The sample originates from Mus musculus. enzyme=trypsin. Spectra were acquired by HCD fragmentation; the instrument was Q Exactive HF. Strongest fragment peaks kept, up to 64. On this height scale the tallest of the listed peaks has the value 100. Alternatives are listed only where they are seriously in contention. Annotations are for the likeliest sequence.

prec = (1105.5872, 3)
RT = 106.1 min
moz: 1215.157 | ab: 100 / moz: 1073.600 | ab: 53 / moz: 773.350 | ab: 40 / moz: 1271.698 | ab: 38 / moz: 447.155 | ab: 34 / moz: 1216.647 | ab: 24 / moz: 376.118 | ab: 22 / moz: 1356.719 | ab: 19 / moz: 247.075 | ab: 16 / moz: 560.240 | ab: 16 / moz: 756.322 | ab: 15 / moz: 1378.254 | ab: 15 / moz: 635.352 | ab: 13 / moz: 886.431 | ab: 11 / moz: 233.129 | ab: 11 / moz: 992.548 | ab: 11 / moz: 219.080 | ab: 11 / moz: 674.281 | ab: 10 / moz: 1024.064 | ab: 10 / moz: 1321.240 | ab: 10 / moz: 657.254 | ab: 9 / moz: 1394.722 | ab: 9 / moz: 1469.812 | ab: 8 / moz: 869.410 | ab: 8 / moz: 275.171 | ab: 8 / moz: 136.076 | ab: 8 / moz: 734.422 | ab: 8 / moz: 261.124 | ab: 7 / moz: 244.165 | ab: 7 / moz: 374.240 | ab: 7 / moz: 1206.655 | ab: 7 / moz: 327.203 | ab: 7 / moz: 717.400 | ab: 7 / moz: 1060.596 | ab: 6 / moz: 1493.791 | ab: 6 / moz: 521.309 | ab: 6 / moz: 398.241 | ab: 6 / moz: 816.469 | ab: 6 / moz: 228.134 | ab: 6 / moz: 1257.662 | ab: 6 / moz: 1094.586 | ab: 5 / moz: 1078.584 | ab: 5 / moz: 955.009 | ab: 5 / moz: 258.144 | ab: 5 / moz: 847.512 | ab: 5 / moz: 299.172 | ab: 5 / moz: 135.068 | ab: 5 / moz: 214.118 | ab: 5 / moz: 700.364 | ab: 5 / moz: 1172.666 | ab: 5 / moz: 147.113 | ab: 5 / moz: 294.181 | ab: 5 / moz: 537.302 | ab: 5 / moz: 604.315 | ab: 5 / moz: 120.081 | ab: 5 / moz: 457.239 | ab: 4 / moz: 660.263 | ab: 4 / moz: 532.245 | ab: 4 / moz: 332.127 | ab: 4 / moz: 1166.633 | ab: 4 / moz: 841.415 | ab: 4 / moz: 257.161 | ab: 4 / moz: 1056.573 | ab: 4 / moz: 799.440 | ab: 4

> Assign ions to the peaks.
- 120.081: immonium F
- 136.076: immonium Y
- 147.113: y1
- 214.118: internal NV
- 219.080: a2
- 228.134: internal LN
- 247.075: b2
- 257.161: y2-H2O
- 258.144: y2-NH3
- 275.171: y2
- 299.172: internal ALN
- 327.203: internal LNV
- 332.127: internal MEA
- 374.240: y3
- 376.118: b3
- 398.241: internal ALNV
- 447.155: b4
- 521.309: y4
- 532.245: a5
- 537.302: y9^2
- 560.240: b5
- 635.352: y5
- 657.254: b6-NH3
- 674.281: b6
- 700.364: internal PEIVNF
- 717.400: y6-NH3
- 734.422: y6
- 756.322: b7-NH3
- 773.350: b7
- 847.512: y7
- 869.410: b8-NH3
- 886.431: b8
- 1056.573: y9-NH3
- 1060.596: y18^2
- 1073.600: y9
- 1166.633: y20^2
- 1172.666: y10
- 1206.655: y21-NH3^2
- 1215.157: y21^2
- 1271.698: y22^2
- 1321.240: y23^2
- 1378.254: y24^2

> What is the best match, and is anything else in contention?
DMEALNVLPPDVLTRVSEYVPEIVNFVQK
Posterior probability: 99%

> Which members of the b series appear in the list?
b2, b3, b4, b5, b6, b7 and b8.

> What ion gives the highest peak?
That's y21^2 at m/z 1215.157, in other words the last 21 residues (PPDVLTRVSEYVPEIVNFVQK), charge 2+.

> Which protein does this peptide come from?
Cysteine--tRNA ligase, cytoplasmic (Cars1, Q9ER72), residues 309 to 337.

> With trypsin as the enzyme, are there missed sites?
Cleavage did not occur after R15; the total is 1.